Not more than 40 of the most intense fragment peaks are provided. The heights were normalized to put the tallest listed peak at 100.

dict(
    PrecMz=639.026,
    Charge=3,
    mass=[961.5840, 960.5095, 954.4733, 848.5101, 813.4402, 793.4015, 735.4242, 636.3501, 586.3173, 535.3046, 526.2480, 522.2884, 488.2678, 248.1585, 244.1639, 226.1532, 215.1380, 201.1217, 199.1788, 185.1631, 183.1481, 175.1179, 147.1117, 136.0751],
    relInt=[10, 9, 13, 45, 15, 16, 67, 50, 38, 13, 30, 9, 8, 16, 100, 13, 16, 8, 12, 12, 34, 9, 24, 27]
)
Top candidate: ELSPIAEDVIIVTSSLTK
Probability correct: 0.90
Modified residues: none | Theoretical neutral mass: 1914.0561 Da | Explained intensity: 51% | Backbone bonds with an ion: 7 of 17 | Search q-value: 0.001 | Residues the ladder does not order: E1-V9, S14-L16
Ions assigned: y1 at 147.11 | y2 at 248.16 | y5 at 535.30 | y6 at 636.35 | y7 at 735.42 | y8 at 848.51 | y9 at 961.58 | b9 at 954.47 | b5-H2O at 522.29 | a2 at 215.14 | LS internal at 201.12 | PIAED internal at 526.25

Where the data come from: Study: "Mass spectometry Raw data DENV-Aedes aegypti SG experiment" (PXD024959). Organisms in this study: Aedes aegypti and Dengue virus. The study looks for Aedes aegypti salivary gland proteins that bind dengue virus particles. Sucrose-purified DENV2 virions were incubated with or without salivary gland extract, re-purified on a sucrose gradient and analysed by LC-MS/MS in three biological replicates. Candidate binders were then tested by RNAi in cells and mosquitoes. Proteins were cut into peptides with trypsin.